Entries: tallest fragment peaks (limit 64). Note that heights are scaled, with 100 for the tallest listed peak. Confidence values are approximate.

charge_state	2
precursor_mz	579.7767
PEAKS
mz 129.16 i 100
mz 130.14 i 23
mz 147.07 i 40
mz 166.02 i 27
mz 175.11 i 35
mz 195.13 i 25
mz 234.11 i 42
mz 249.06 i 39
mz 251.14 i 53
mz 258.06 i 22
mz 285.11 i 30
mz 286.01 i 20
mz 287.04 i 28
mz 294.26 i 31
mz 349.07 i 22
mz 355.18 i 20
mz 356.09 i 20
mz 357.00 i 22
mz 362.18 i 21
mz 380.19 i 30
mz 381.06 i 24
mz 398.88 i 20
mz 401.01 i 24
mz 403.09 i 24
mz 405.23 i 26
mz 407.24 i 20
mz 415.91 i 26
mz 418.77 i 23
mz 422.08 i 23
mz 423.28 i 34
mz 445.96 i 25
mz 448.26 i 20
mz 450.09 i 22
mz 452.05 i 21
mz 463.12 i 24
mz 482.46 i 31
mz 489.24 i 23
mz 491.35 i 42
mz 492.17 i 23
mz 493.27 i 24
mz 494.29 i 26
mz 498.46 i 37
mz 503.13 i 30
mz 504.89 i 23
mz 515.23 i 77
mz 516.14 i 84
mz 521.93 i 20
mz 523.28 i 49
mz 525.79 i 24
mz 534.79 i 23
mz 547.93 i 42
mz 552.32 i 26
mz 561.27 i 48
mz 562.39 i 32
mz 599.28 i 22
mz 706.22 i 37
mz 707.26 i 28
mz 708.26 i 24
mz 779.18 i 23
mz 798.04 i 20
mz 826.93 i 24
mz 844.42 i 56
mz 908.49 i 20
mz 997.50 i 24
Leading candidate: IHENLEEM(ox)K
Assignment confidence: moderate, 70%
Competing matches: IHEVQEEM(ox)K (very weak, 25%)
More than one sequence is compatible with the scan.
What each peak is, assuming the first: y1-H2O = 129.16, y1 = 147.07, b2 = 251.14, y2 = 294.26, b3-H2O = 362.18, b3 = 380.19, y3-H2O = 405.23, y3 = 423.28, b4 = 494.29, y8²⁺ = 523.28, y4 = 552.32, y7 = 908.49

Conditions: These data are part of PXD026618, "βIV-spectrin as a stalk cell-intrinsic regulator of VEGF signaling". The material is from Mus musculus. Recorded for this sample: material: endothelial cells. Instrument used: Orbitrap Fusion Lumos. Low-resolution MS/MS; allow 0.5 m/z on fragment masses.